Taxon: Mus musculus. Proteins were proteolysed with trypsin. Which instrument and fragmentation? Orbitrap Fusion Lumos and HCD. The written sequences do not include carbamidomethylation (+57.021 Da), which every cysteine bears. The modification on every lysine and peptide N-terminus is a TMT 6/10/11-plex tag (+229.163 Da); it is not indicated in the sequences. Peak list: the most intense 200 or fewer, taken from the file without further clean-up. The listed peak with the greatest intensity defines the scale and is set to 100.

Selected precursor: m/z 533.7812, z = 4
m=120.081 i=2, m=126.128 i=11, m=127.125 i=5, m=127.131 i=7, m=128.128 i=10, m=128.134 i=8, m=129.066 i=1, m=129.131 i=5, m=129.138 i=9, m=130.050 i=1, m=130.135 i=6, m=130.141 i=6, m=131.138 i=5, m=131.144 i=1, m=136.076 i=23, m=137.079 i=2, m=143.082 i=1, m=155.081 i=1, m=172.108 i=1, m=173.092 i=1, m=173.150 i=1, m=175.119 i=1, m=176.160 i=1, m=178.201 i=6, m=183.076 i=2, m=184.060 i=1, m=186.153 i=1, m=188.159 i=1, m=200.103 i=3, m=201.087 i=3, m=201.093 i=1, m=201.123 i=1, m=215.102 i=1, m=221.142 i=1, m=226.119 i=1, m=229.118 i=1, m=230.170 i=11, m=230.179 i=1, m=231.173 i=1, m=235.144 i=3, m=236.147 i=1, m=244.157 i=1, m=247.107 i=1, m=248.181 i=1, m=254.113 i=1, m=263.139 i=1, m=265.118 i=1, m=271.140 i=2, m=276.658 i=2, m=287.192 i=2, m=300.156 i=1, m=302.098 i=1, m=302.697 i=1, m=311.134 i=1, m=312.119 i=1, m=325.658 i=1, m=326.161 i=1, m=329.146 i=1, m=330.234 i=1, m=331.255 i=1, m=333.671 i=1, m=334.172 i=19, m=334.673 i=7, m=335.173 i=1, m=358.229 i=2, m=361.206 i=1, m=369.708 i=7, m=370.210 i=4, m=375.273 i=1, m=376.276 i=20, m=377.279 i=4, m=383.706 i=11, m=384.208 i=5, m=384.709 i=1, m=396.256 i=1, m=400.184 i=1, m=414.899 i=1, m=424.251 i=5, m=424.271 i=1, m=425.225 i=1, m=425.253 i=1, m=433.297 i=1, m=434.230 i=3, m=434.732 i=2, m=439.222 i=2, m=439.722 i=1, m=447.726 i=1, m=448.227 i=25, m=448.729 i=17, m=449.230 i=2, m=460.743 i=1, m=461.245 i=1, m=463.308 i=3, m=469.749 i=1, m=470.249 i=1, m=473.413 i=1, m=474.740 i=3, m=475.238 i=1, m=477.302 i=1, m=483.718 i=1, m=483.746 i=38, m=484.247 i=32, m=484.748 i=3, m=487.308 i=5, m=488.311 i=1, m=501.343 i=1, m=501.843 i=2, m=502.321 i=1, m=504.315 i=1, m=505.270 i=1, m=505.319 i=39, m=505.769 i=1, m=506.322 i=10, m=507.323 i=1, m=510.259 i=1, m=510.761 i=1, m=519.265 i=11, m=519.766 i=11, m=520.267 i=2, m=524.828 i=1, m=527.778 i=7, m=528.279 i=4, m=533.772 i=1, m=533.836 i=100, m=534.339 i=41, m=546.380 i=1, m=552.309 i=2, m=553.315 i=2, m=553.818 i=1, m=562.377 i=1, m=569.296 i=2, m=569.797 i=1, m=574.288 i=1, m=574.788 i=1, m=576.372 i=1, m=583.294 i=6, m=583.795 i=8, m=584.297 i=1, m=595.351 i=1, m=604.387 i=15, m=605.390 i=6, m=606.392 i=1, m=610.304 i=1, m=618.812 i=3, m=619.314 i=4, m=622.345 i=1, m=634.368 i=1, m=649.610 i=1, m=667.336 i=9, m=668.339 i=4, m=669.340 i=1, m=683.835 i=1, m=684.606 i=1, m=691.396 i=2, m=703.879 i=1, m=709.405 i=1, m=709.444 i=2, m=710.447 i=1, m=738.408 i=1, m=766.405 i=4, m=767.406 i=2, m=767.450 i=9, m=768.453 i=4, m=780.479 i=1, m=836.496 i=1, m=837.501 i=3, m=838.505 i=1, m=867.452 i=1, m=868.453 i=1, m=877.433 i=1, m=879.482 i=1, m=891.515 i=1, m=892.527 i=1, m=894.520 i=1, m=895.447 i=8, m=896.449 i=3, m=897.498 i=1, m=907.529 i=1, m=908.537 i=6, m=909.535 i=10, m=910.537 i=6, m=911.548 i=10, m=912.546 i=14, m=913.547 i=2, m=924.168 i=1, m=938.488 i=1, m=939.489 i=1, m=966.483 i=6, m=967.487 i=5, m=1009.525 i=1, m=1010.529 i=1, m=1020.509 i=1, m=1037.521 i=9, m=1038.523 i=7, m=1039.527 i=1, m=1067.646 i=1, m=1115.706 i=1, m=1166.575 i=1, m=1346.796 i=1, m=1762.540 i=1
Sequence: GHQDVEAAQAEYVEK [99%]
Theoretical neutral mass: 2131.0951 Da
Precursor mass error: +0.3 ppm
Taxon: Mus musculus
Neutral mass: 2131.096 Da
Fragment matches:
- 505.319: y2+
- 483.746: b7++
- 484.247: b7++ iso1
- 448.227: b6++
- 136.076: Imm-Y
- 376.276: y1+
- 334.172: b4++
- 448.729: b6++ iso1
- 604.387: y3+
- 519.265: b8++
- 230.170: tag ion
- 383.706: b5++
- 519.766: b8++ iso1
- 126.128: reporter
- 128.128: reporter
- 506.322: y2+ iso1
- 667.336: b4+
- 767.450: y4+
- 129.138: reporter
- 1037.521: b8+
- 895.447: b6+
- 128.134: reporter
- 583.795: b9++ iso1
- 127.131: reporter
- 1038.523: b8+ iso1
- 334.673: b4++ iso1
- 130.141: reporter
- 966.483: b7+
- 130.135: reporter
- 583.294: b9++
- 605.390: y3+ iso1
- 424.251: b2+
- 384.208: b5++ iso1
- 487.308: y2-H2O+
- 967.487: b7+ iso1
- 131.138: reporter
- 127.125: reporter
- 129.131: reporter
- 768.453: y4+ iso1
- 766.405: b5+
- 668.339: b4+ iso1
- 377.279: y1+ iso1
- 619.314: b10++ iso1
- 618.812: b10++
- 235.144: int. YV-CO
- 896.449: b6+ iso1
- 484.748: b7++ iso2
- 474.740: b7-H2O++
- 201.087: int. EA
- 200.103: int. AQ
- 552.309: b3+
- 449.230: b6++ iso2
- 271.140: int. AAQ
- 137.079: Imm-Y iso1
- 520.267: b8++ iso2
- 553.315: b3+ iso1
- 439.222: b6-H2O++
- 276.658: b3++
- 287.192: b1+
- 767.406: b5+ iso1
- 183.076: int. EA-H2O
- 475.238: b7-H2O++ iso1
- 488.311: y2-H2O+ iso1
- 329.146: int. QAE
- 584.297: b9++ iso2
- 201.123: int. VE-CO
- 396.256: a2+
- 510.259: b8-H2O++
- 1010.529: a8+ iso1
- 335.173: b4++ iso2
- 425.253: b2+ iso1
- 231.173: tag ion iso1
- 229.118: int. VE
- 510.761: b8-H2O++ iso1
- 738.408: a5+
- 1009.525: a8+
- 1039.527: b8+ iso2
- 173.092: int. EA-CO
- 143.082: int. AA
- 574.288: b9-H2O++
- 244.157: y2-H2O++
- 311.134: int. QAE-H2O
- 300.156: int. VEA
- 236.147: int. YV-CO iso1
- 938.488: a7+
- 384.709: b5++ iso2
- 263.139: int. YV
- 610.304: b10-NH3++
- 400.184: int. EAAQ
- 867.452: a6+
- 606.392: y3+ iso2
- 574.788: b9-H2O++ iso1
- 939.489: a7+ iso1
- 669.340: b4+ iso2
- 131.144: reporter
- 302.697: y3++
- 439.722: b6-H2O++ iso1
- 172.108: int. AQ-CO
- 325.658: b4-NH3++
- 507.323: y2+ iso2
- 877.433: b6-H2O+
- 215.102: int. DV